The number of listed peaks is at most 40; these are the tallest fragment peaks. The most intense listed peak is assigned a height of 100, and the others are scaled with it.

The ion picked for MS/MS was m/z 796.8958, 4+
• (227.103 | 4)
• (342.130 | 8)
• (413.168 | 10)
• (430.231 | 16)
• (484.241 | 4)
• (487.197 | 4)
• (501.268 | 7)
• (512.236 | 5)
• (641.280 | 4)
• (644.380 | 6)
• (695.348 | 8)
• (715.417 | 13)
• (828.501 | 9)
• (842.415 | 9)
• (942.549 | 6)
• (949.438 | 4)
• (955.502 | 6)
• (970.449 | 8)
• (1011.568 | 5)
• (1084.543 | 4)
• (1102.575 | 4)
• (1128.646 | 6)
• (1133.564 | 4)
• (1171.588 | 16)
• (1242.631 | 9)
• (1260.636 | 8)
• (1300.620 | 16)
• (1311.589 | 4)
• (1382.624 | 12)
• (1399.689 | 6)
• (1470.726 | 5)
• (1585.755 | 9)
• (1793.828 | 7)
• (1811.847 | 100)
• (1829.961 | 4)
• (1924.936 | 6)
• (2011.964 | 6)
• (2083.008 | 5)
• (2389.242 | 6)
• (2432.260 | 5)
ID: AAKPYLALNC[Carbamidomethyl]ASIPEDAVESELFGHAPEGK (prob. 99%)
Modifications: carbamidomethylation on C10
Calculated monoisotopic mass: 3183.5547 Da
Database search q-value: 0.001
Measured neutral mass: 3183.554 Da
Matched peaks: 430.23 (y4), 501.27 (y5), 695.35 (y7), 842.42 (y8), 955.50 (y9), 1084.54 (y10), 1171.59 (y11), 1300.62 (y12), 1399.69 (y13), 1470.73 (y14), 1585.76 (y15), 1811.85 (y17), 1924.94 (y18), 2011.96 (y19), 2083.01 (y20), 644.38 (b6), 715.42 (b7), 828.50 (b8), 942.55 (b9), 1102.58 (b10), 1260.64 (b12), 484.24 (y5-17), 1793.83 (y17-18), 1242.63 (b12-18), 227.10 (internal PE), 342.13 (internal PED), 413.17 (internal PEDA), 512.24 (internal PEDAV), 641.28 (internal PEDAVE)

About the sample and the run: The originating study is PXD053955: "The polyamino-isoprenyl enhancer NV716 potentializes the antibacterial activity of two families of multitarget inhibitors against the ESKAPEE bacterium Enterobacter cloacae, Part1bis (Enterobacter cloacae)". This one is from Enterobacter cloacae. Sample details: strain: ATCC 23355; material: cell lysate; extract: streptavidin enrichment of click-labelled proteins. Digested with trypsin. The instrument used was Q Exactive Plus. Fragments with a clear isotope pattern were recalculated as singly charged ions.